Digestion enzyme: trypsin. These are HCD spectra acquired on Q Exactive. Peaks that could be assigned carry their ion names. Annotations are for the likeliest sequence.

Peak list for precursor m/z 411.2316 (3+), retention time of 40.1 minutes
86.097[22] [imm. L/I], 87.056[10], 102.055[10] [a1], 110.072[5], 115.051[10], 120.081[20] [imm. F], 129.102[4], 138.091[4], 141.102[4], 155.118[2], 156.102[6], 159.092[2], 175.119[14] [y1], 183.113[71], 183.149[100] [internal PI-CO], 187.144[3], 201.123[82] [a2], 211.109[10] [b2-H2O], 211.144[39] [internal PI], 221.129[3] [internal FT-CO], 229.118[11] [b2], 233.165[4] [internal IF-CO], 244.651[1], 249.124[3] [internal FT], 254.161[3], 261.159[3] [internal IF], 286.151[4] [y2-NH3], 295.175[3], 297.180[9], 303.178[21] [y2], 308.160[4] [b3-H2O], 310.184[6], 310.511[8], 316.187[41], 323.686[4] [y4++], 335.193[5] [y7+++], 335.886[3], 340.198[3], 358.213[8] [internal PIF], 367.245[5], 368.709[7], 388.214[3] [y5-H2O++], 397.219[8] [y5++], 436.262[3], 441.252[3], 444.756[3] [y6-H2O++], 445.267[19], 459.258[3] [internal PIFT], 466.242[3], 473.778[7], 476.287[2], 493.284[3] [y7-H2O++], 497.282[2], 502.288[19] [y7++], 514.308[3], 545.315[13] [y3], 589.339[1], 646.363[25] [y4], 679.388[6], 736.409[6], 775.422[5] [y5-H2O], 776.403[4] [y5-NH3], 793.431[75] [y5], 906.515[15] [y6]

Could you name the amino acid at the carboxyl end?
The residue is arginine (R).

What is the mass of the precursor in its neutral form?
The neutral mass is 1230.673 Da, from (m/z − 1.00728) × 3.

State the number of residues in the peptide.
Length: 9 residues.

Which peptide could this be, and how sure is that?
* EVPIFTK[GG]QR	confident